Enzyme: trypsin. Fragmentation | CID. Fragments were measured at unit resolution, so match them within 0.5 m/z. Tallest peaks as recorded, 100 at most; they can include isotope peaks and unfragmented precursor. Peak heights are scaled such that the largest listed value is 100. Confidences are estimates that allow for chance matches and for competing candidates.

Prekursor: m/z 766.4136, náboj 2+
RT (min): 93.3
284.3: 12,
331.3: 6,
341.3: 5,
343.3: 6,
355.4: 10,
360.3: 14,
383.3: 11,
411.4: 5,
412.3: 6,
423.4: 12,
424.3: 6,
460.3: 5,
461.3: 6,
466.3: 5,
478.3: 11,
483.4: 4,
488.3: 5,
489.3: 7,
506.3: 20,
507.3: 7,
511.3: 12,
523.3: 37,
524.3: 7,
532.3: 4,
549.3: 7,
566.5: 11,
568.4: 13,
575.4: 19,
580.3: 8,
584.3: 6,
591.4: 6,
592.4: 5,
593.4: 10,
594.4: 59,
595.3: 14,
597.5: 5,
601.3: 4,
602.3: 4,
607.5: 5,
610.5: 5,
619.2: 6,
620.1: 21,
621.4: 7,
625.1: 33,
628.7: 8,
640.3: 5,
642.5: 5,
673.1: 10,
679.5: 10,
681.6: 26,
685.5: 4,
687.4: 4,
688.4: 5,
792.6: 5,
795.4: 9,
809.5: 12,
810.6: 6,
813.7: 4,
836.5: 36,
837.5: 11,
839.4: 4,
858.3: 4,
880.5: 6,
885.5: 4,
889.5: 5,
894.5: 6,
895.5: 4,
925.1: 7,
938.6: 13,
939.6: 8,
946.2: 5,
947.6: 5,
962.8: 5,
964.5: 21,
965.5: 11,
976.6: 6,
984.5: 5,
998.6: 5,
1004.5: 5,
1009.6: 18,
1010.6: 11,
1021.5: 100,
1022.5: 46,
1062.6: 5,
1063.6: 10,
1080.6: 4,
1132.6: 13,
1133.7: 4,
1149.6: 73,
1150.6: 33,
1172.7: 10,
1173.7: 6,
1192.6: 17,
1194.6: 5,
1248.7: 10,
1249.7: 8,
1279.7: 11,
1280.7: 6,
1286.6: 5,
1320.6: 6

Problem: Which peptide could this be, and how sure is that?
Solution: VALVQGQLEAYNAR (99%)

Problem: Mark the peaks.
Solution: 284.3 -> b(3), 343.3 -> y(3)-NH3, 355.4 -> a(4), 360.3 -> y(3), 383.3 -> b(4), 483.4 -> a(5), 506.3 -> y(4)-NH3, 507.3 -> y(4)-NH3 iso1, 511.3 -> b(5), 523.3 -> y(4), 524.3 -> y(4) iso1, 566.5 -> y(10)-H2O++, 568.4 -> b(6), 575.4 -> y(10)++, 594.4 -> y(5), 595.3 -> y(5) iso1, 625.1 -> y(11)++, 679.5 -> b(7)-NH3, 681.6 -> y(12)++, 809.5 -> b(8), 810.6 -> b(8) iso1, 836.5 -> y(7), 837.5 -> y(7) iso1, 938.6 -> b(9), 939.6 -> b(9) iso1, 947.6 -> y(8)-NH3, 964.5 -> y(8), 965.5 -> y(8) iso1, 1004.5 -> y(9)-NH3, 1009.6 -> b(10), 1010.6 -> b(10) iso1, 1021.5 -> y(9), 1022.5 -> y(9) iso1, 1132.6 -> y(10)-NH3, 1133.7 -> y(10)-NH3 iso1, 1149.6 -> y(10), 1150.6 -> y(10) iso1, 1172.7 -> b(11), 1173.7 -> b(11) iso1, 1248.7 -> y(11), 1249.7 -> y(11) iso1, 1286.6 -> b(12)

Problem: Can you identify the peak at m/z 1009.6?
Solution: Ion b(10) is the peak at m/z 1009.6: the first 10 residues (VALVQGQLEA), charge 1+.